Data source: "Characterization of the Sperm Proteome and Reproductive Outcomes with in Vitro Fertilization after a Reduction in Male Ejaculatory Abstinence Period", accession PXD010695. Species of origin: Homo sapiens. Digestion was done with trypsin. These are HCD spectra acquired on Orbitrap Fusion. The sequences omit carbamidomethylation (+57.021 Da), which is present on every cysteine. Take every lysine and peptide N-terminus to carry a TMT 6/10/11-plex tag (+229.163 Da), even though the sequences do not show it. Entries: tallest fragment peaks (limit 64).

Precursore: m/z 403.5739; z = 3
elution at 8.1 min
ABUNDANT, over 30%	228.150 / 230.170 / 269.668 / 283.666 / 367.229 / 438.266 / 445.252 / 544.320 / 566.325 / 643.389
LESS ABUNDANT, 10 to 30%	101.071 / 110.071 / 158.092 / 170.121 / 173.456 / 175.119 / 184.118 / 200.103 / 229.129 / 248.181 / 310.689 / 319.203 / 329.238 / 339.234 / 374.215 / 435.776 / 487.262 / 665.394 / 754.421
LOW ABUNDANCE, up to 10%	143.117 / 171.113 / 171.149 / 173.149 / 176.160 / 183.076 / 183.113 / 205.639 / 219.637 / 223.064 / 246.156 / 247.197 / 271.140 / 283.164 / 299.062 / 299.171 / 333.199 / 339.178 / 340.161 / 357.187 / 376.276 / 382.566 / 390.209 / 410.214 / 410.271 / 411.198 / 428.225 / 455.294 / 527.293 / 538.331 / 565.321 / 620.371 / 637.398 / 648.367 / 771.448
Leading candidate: HAQVVAQAR - 99%
Formula: C49[13C]4H90N17[15N]O14 | Calculated monoisotopic mass: 1207.6988 Da | Mass error: +0.8 ppm | Intensity explained: 74% | Backbone bonds with an ion: 8 of 8 | Protein match: Phosphoglycerate kinase 2 (PGK2, P07205) | Location: 324-332 | Taxon: Homo sapiens | Order not fixed by the main ion series: none
What each peak is:
y4	445.25
y5	544.32
b1	367.23
b3	566.33
b2	438.27
b3(2+)	283.67
tag ion	230.17
y6	643.39
imm. H	110.07
y1	175.12
imm. Q	101.07
AQ internal	200.10
y3	374.22
b1(2+)	184.12
y2-17	229.13
a1	339.23
b4	665.39
y7-17	754.42
y1-17	158.09
b2(2+)	219.64
y2	246.16
y3-17	357.19
a3	538.33
a2	410.27
y4-17	428.23
a4	637.40
AQV internal	299.17
b4-17	648.37
b4(2+)	333.20
AQA internal	271.14
y7	771.45
y5-17	527.29
VA internal	171.11
VA-28 internal	143.12